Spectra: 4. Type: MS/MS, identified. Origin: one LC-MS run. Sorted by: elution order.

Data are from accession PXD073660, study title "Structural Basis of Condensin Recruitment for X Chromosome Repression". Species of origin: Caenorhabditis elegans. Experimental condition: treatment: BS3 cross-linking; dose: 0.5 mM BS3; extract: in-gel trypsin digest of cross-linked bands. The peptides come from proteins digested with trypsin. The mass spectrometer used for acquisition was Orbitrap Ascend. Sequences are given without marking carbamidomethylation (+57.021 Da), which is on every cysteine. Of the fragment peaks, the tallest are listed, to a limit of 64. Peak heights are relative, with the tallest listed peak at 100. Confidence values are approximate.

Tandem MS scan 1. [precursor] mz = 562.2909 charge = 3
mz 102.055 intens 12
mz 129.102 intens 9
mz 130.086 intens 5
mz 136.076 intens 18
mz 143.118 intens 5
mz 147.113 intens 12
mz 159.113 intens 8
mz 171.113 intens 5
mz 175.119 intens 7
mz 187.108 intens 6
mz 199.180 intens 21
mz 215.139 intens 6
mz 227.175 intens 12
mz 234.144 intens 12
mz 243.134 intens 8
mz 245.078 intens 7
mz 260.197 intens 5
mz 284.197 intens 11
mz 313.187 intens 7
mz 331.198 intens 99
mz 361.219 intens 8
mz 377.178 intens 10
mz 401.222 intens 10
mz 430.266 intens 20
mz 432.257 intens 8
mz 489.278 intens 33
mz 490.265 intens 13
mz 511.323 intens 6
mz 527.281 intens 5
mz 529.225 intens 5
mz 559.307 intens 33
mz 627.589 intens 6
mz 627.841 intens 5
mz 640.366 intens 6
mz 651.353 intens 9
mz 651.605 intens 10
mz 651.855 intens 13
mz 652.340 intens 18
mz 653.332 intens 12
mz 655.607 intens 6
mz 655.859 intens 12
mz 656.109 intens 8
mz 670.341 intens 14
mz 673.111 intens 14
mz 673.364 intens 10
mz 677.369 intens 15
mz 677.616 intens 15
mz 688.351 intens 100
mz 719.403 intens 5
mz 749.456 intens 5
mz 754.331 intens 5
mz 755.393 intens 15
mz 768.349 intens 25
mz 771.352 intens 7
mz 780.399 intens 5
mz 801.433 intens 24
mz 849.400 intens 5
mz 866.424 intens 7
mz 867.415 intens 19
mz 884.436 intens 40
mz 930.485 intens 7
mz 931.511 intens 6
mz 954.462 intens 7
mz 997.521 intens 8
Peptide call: ILGLNEDEIEEVPSK
ID confidence: secure
Matched intensity: 61%
Source protein: Condensin complex subunit capg-1 (capg-1, G5EFJ4)
Position in protein: 1025-1039
Peak assignments:
mz 102.055 intens 12 E immonium
mz 129.102 intens 9 y1-H2O
mz 130.086 intens 5 y1-NH3
mz 136.076 intens 18 ?
mz 143.118 intens 5 internal LG-CO
mz 147.113 intens 12 y1
mz 159.113 intens 8 ?
mz 171.113 intens 5 internal LG
mz 175.119 intens 7 ?
mz 187.108 intens 6 ?
mz 199.180 intens 21 a2
mz 215.139 intens 6 internal EI-CO
mz 227.175 intens 12 b2
mz 234.144 intens 12 y2
mz 243.134 intens 8 internal EI
mz 245.078 intens 7 internal ED
mz 260.197 intens 5 ?
mz 284.197 intens 11 b3
mz 313.187 intens 7 y3-H2O
mz 331.198 intens 99 y3
mz 361.219 intens 8 ?
mz 377.178 intens 10 ?
mz 401.222 intens 10 y7++
mz 430.266 intens 20 y4
mz 432.257 intens 8 ?
mz 489.278 intens 33 ?
mz 490.265 intens 13 ?
mz 511.323 intens 6 b5
mz 527.281 intens 5 ?
mz 529.225 intens 5 ?
mz 559.307 intens 33 y5
mz 627.589 intens 6 ?
mz 627.841 intens 5 ?
mz 640.366 intens 6 b6
mz 651.353 intens 9 ?
mz 651.605 intens 10 ?
mz 651.855 intens 13 ?
mz 652.340 intens 18 ?
mz 653.332 intens 12 ?
mz 655.607 intens 6 ?
mz 655.859 intens 12 ?
mz 656.109 intens 8 ?
mz 670.341 intens 14 y6-H2O
mz 673.111 intens 14 ?
mz 673.364 intens 10 ?
mz 677.369 intens 15 ?
mz 677.616 intens 15 ?
mz 688.351 intens 100 y6
mz 719.403 intens 5 ?
mz 749.456 intens 5 ?
mz 754.331 intens 5 ?
mz 755.393 intens 15 b7
mz 768.349 intens 25 ?
mz 771.352 intens 7 ?
mz 780.399 intens 5 ?
mz 801.433 intens 24 y7
mz 849.400 intens 5 ?
mz 866.424 intens 7 b8-H2O
mz 867.415 intens 19 b8-NH3
mz 884.436 intens 40 b8
mz 930.485 intens 7 y8
mz 931.511 intens 6 ?
mz 954.462 intens 7 ?
mz 997.521 intens 8 b9

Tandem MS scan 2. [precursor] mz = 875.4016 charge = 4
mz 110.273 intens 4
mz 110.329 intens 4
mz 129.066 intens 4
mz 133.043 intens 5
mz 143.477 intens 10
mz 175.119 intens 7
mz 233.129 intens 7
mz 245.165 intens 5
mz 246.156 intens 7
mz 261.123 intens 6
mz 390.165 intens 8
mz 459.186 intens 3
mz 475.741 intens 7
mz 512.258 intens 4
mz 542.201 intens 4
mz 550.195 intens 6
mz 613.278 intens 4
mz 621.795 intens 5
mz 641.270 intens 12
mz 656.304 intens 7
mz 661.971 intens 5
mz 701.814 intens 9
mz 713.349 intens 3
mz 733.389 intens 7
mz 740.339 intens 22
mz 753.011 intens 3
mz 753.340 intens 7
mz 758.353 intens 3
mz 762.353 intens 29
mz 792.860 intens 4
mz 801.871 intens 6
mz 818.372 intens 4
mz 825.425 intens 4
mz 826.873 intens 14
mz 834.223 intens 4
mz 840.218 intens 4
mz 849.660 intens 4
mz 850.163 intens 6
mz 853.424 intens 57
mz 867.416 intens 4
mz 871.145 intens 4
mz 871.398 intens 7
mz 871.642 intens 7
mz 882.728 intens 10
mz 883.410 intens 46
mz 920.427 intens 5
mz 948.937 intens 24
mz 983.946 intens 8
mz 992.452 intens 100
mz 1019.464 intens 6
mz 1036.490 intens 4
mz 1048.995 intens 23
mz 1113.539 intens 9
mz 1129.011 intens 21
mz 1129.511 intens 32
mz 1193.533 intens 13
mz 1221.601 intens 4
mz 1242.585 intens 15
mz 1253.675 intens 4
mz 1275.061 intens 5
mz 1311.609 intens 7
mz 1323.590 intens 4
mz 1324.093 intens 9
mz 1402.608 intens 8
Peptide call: MTDGHVVLPYECISMIEPHREAYEEHEAR
ID confidence: secure
Matched intensity: 86%
Source protein: Chromosome condensation protein dpy-27 (dpy-27, P48996)
Position in protein: 1083-1111
Peak assignments:
mz 110.273 intens 4 ?
mz 110.329 intens 4 ?
mz 129.066 intens 4 ?
mz 133.043 intens 5 C(cam) immonium
mz 143.477 intens 10 ?
mz 175.119 intens 7 y1
mz 233.129 intens 7 internal PY-CO
mz 245.165 intens 5 ?
mz 246.156 intens 7 y2
mz 261.123 intens 6 internal PY
mz 390.165 intens 8 internal PYE
mz 459.186 intens 3 ?
mz 475.741 intens 7 b9++
mz 512.258 intens 4 y4
mz 542.201 intens 4 b5
mz 550.195 intens 6 internal PYEC
mz 613.278 intens 4 a6
mz 621.795 intens 5 b11++
mz 641.270 intens 12 b6
mz 656.304 intens 7 ?
mz 661.971 intens 5 y16+++
mz 701.814 intens 9 b12++
mz 713.349 intens 3 ?
mz 733.389 intens 7 ?
mz 740.339 intens 22 b7
mz 753.011 intens 3 y18+++
mz 753.340 intens 7 y12-H2O++
mz 758.353 intens 3 b13++
mz 762.353 intens 29 y12++
mz 792.860 intens 4 b14-H2O++
mz 801.871 intens 6 b14++
mz 818.372 intens 4 ?
mz 825.425 intens 4 a8
mz 826.873 intens 14 y13++
mz 834.223 intens 4 ?
mz 840.218 intens 4 ?
mz 849.660 intens 4 ?
mz 850.163 intens 6 ?
mz 853.424 intens 57 b8
mz 867.416 intens 4 ?
mz 871.145 intens 4 precursor-NH3++++
mz 871.398 intens 7 precursor-NH3++++ isotope
mz 871.642 intens 7 precursor-NH3++++ 2nd isotope
mz 882.728 intens 10 y21+++
mz 883.410 intens 46 y14++
mz 920.427 intens 5 y22+++
mz 948.937 intens 24 y15++
mz 983.946 intens 8 y16-NH3++
mz 992.452 intens 100 y16++
mz 1019.464 intens 6 ?
mz 1036.490 intens 4 ?
mz 1048.995 intens 23 y17++
mz 1113.539 intens 9 b10
mz 1129.011 intens 21 y18++
mz 1129.511 intens 32 y18++ isotope
mz 1193.533 intens 13 y19++
mz 1221.601 intens 4 ?
mz 1242.585 intens 15 b11
mz 1253.675 intens 4 ?
mz 1275.061 intens 5 y20++
mz 1311.609 intens 7 ?
mz 1323.590 intens 4 y21++
mz 1324.093 intens 9 y21++ isotope
mz 1402.608 intens 8 b12

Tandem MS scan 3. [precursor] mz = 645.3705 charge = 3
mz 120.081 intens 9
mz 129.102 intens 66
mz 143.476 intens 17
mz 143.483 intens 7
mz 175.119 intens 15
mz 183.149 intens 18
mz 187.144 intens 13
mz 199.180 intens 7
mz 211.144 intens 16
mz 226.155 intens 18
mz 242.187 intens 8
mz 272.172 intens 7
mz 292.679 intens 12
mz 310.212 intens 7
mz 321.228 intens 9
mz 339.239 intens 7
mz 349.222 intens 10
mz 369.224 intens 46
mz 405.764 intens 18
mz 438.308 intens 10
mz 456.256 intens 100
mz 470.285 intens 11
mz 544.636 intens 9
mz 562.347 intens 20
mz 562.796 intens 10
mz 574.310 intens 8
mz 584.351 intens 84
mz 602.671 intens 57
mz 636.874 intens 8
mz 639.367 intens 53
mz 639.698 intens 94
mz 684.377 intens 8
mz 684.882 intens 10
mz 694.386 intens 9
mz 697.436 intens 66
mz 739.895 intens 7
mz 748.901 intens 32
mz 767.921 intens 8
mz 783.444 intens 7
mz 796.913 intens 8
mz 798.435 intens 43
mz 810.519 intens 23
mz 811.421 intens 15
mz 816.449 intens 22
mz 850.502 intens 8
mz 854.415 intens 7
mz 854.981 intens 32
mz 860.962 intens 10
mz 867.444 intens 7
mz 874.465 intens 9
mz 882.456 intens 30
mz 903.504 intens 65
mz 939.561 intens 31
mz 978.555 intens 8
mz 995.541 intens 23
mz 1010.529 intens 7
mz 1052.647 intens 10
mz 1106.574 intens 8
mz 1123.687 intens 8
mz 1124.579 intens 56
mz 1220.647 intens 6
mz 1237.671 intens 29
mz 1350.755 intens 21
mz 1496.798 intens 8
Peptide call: KPLVEEDALEILKSPPR
ID confidence: secure
Matched intensity: 81%
Source protein: Condensin complex subunit capg-1 (capg-1, G5EFJ4)
Position in protein: 1102-1118
Peak assignments:
mz 120.081 intens 9 ?
mz 129.102 intens 66 ?
mz 143.476 intens 17 ?
mz 143.483 intens 7 ?
mz 175.119 intens 15 y1
mz 183.149 intens 18 ?
mz 187.144 intens 13 ?
mz 199.180 intens 7 ?
mz 211.144 intens 16 b4-NH3++
mz 226.155 intens 18 b2
mz 242.187 intens 8 internal LK
mz 272.172 intens 7 y2
mz 292.679 intens 12 y5++
mz 310.212 intens 7 internal PLV
mz 321.228 intens 9 b3-H2O
mz 339.239 intens 7 b3
mz 349.222 intens 10 y6++
mz 369.224 intens 46 y3
mz 405.764 intens 18 y7++
mz 438.308 intens 10 b4
mz 456.256 intens 100 y4
mz 470.285 intens 11 y8++
mz 544.636 intens 9 ?
mz 562.347 intens 20 y10++
mz 562.796 intens 10 b10++
mz 574.310 intens 8 ?
mz 584.351 intens 84 y5
mz 602.671 intens 57 y16+++
mz 636.874 intens 8 ?
mz 639.367 intens 53 precursor-H2O+++
mz 639.698 intens 94 precursor-NH3+++
mz 684.377 intens 8 y12++
mz 684.882 intens 10 y12++ isotope
mz 694.386 intens 9 ?
mz 697.436 intens 66 y6
mz 739.895 intens 7 y13-H2O++
mz 748.901 intens 32 y13++
mz 767.921 intens 8 ?
mz 783.444 intens 7 b14++
mz 796.913 intens 8 ?
mz 798.435 intens 43 y14++
mz 810.519 intens 23 y7
mz 811.421 intens 15 b7
mz 816.449 intens 22 ?
mz 850.502 intens 8 ?
mz 854.415 intens 7 ?
mz 854.981 intens 32 y15++
mz 860.962 intens 10 ?
mz 867.444 intens 7 ?
mz 874.465 intens 9 ?
mz 882.456 intens 30 b8
mz 903.504 intens 65 y16++
mz 939.561 intens 31 y8
mz 978.555 intens 8 ?
mz 995.541 intens 23 b9
mz 1010.529 intens 7 ?
mz 1052.647 intens 10 y9
mz 1106.574 intens 8 b10-H2O
mz 1123.687 intens 8 y10
mz 1124.579 intens 56 b10
mz 1220.647 intens 6 b11-NH3
mz 1237.671 intens 29 b11
mz 1350.755 intens 21 b12
mz 1496.798 intens 8 y13

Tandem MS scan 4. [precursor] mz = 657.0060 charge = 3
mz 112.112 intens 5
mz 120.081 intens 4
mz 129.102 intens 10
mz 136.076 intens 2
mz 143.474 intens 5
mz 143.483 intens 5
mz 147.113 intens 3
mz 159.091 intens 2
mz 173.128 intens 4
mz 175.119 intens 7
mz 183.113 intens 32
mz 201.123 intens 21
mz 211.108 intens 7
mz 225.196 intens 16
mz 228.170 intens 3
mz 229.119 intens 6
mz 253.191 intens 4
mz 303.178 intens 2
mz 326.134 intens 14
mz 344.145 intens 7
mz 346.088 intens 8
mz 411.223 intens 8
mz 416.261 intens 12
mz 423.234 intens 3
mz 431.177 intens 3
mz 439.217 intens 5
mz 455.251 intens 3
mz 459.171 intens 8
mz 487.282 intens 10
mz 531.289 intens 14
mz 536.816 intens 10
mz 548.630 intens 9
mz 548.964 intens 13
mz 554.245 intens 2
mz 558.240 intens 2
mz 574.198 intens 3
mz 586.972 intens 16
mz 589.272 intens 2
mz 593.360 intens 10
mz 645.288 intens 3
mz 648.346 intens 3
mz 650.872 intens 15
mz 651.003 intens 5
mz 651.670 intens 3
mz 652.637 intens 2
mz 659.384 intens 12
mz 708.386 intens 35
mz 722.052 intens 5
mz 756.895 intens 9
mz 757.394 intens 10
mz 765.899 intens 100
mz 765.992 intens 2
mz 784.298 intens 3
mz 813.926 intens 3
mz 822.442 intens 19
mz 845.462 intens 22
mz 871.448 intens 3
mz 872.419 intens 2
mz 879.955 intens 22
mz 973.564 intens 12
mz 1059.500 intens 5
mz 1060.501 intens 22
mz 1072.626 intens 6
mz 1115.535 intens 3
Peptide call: (-17.03)-QVDLDDDIVKWKDIQR
ID confidence: secure
Matched intensity: 81%
Source protein: Condensin complex subunit 1 (dpy-28, Q9U2M1)
Position in protein: 190-205
Peak assignments:
mz 112.112 intens 5 ?
mz 120.081 intens 4 ?
mz 129.102 intens 10 ?
mz 136.076 intens 2 ?
mz 143.474 intens 5 ?
mz 143.483 intens 5 ?
mz 147.113 intens 3 ?
mz 159.091 intens 2 W immonium
mz 173.128 intens 4 ?
mz 175.119 intens 7 y1
mz 183.113 intens 32 a2
mz 201.123 intens 21 internal DL-CO
mz 211.108 intens 7 b2
mz 225.196 intens 16 ?
mz 228.170 intens 3 internal VK
mz 229.119 intens 6 internal DL
mz 253.191 intens 4 ?
mz 303.178 intens 2 y2
mz 326.134 intens 14 b3
mz 344.145 intens 7 internal DLD
mz 346.088 intens 8 internal DDD
mz 411.223 intens 8 a4
mz 416.261 intens 12 y3
mz 423.234 intens 3 y6++
mz 431.177 intens 3 ?
mz 439.217 intens 5 b4
mz 455.251 intens 3 ?
mz 459.171 intens 8 internal DLDD
mz 487.282 intens 10 y7++
mz 531.289 intens 14 y4
mz 536.816 intens 10 y8++
mz 548.630 intens 9 y13+++
mz 548.964 intens 13 y13+++ isotope
mz 554.245 intens 2 b5
mz 558.240 intens 2 ?
mz 574.198 intens 3 ?
mz 586.972 intens 16 y14+++
mz 589.272 intens 2 ?
mz 593.360 intens 10 y9++
mz 645.288 intens 3 ?
mz 648.346 intens 3 ?
mz 650.872 intens 15 y10++
mz 651.003 intens 5 precursor-H2O+++
mz 651.670 intens 3 ?
mz 652.637 intens 2 ?
mz 659.384 intens 12 y5
mz 708.386 intens 35 y11++
mz 722.052 intens 5 ?
mz 756.895 intens 9 y12-H2O++
mz 757.394 intens 10 y12-H2O++ isotope
mz 765.899 intens 100 y12++
mz 765.992 intens 2 ?
mz 784.298 intens 3 b7
mz 813.926 intens 3 y13-NH3++
mz 822.442 intens 19 y13++
mz 845.462 intens 22 y6
mz 871.448 intens 3 y14-NH3++
mz 872.419 intens 2 ?
mz 879.955 intens 22 y14++
mz 973.564 intens 12 y7
mz 1059.500 intens 5 ?
mz 1060.501 intens 22 ?
mz 1072.626 intens 6 y8
mz 1115.535 intens 3 ?